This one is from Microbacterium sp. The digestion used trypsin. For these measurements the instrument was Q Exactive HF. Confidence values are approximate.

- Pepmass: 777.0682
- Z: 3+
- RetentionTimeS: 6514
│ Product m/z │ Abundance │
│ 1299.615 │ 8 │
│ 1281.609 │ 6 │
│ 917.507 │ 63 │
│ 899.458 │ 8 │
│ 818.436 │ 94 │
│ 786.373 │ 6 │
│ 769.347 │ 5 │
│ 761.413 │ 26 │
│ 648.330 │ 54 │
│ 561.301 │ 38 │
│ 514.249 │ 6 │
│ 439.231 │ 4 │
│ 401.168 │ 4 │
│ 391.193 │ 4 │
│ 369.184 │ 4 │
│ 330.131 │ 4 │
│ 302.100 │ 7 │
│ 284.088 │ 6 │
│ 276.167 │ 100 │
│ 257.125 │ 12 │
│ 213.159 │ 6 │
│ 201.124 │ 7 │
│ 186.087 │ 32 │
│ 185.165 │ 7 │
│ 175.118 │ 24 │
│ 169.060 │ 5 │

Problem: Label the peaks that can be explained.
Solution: 175.118 = y1; 276.167 = y2; 391.193 = y3; 561.301 = y5; 648.330 = y6; 761.413 = y7; 818.436 = y8; 917.507 = y9; 186.087 = b2; 257.125 = b3; 786.373 = b8; 899.458 = b9; 1299.615 = b13; 169.060 = b2-NH3; 439.231 = b5-H2O; 769.347 = b8-NH3; 1281.609 = b13-H2O; 185.165 = int VL-CO; 201.124 = int SL; 213.159 = int VL; 284.088 = int EDG-H2O; 302.100 = int EDG; 330.131 = int DDV; 401.168 = int VEDG

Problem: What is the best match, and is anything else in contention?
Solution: ANASLDDVLVEDGIVGISGIDTR (confidence 0.99)

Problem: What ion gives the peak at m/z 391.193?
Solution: At m/z 391.193 the ion is y3, which denotes the last 3 residues (DTR), charge 1+.

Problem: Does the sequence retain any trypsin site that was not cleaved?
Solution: Missed sites: 0.

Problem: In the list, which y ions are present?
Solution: y1, y2, y3, y5, y6, y7, y8 and y9.